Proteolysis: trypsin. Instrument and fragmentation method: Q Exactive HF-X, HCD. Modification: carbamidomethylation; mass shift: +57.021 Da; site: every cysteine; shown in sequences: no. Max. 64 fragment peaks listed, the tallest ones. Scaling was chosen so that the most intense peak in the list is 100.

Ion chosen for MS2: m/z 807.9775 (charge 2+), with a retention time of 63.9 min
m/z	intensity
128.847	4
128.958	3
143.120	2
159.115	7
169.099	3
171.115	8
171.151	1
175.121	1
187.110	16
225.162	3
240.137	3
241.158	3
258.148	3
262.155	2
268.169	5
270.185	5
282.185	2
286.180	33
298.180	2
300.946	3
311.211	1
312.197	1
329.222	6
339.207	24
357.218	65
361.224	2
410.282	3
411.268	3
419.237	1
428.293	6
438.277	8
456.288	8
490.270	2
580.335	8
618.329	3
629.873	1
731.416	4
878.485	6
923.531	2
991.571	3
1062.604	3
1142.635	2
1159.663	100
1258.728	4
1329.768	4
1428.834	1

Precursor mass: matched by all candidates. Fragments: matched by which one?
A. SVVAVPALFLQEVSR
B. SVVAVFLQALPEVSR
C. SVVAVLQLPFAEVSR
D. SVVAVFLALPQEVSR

SVVAVPALFLQEVSR, listed as A. Ion types: b and y; matched: 19 for A, 14 for B, 14 for C and 15 for D.

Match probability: 0.99
Fragment ions: 1159.663 [y10], 357.218 [b4], 286.180 [b3], 339.207 [b4-H2O], 187.110 [b2], 438.277 [b5-H2O], 580.335 [y10++], 171.115 [int(VA)], 456.288 [b5], 159.115 [a2], 428.293 [a5], 878.485 [y7], 329.222 [a4], 270.185 [int(VVA)], 268.169 [b3-H2O], 1258.728 [y11], 731.416 [y6], 1329.768 [y12], 991.571 [y8], 169.099 [b2-H2O], 1062.604 [y9], 618.329 [y5], 282.185 [int(PAL)], 262.155 [y2], 490.270 [y4], 1142.635 [y10-NH3], 143.120 [int(VA-CO)], 361.224 [y3], 629.873 [y11++], 175.121 [y1], 1428.834 [y13]